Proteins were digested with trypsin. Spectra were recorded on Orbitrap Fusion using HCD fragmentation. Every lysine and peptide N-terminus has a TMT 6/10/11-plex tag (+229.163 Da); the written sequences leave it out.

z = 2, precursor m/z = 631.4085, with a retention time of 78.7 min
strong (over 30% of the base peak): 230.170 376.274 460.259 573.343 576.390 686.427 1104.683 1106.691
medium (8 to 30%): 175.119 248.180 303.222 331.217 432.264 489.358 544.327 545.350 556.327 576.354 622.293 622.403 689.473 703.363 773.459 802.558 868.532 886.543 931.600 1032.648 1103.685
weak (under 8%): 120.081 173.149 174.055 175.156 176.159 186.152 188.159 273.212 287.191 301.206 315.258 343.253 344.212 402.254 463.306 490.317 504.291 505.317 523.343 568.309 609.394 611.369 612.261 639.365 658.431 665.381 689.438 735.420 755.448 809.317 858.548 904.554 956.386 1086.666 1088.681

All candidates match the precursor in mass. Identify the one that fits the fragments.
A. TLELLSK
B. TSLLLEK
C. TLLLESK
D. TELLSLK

D; TELLSLK.

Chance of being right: 99%
Peak identities: 230.170 (whole tag), 303.222 (a1), 331.217 (b1), 376.274 (y1), 432.264 (a2), 460.259 (b2), 489.358 (y2), 545.350 (a3), 573.343 (b3), 576.390 (y3), 622.403 (prec-H2O^2+), 658.431 (a4), 686.427 (b4), 689.473 (y4), 755.448 (b5-H2O), 773.459 (b5), 802.558 (y5), 858.548 (a6), 868.532 (b6-H2O), 886.543 (b6), 931.600 (y6)